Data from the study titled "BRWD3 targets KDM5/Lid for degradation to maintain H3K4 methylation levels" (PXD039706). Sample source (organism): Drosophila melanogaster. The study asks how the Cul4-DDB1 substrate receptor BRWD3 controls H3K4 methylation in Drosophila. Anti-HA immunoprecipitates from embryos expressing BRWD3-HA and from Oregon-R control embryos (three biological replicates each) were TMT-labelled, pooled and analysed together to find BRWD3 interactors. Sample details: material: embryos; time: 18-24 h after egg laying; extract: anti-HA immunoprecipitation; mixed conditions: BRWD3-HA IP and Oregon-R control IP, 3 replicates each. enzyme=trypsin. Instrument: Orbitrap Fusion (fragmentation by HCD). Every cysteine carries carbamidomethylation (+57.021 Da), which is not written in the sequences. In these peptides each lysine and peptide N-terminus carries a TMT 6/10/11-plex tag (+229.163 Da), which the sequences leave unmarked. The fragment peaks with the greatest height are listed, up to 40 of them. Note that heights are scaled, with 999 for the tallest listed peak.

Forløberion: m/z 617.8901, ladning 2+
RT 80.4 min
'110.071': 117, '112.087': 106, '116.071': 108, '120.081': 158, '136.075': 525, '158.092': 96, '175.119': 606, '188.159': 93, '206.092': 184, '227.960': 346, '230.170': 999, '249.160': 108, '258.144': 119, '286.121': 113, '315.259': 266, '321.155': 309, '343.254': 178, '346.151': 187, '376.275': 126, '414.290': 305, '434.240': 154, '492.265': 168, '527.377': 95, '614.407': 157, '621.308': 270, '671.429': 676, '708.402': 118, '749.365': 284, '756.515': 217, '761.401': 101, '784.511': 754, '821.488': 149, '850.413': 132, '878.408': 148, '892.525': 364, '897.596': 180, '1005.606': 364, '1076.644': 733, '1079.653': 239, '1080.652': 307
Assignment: LALSGLIYR (prob. 99%)
Modifications: only the fixed ones
Formula: C55[13C]4H100N13[15N]O14
Calculated mass: 1233.7648 Da
Error: +0.7 ppm
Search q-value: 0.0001
From protein: LD17001p (rdog, Q961D3)
Protein positions: 164-172
Taxon: Drosophila melanogaster
Residues the ladder does not order: none
Marked peaks: 112.087 -> imm. R-17; 136.075 -> imm. Y; 158.092 -> y1-17; 175.119 -> y1; 230.170 -> tag ion; 258.144 -> internal LSG; 315.259 -> a1; 321.155 -> y2-17; 343.254 -> b1; 414.290 -> b2; 434.240 -> y3-17; 527.377 -> b3; 614.407 -> b4; 671.429 -> b5; 708.402 -> y6; 756.515 -> a6; 784.511 -> b6; 821.488 -> y7; 892.525 -> y8; 897.596 -> b7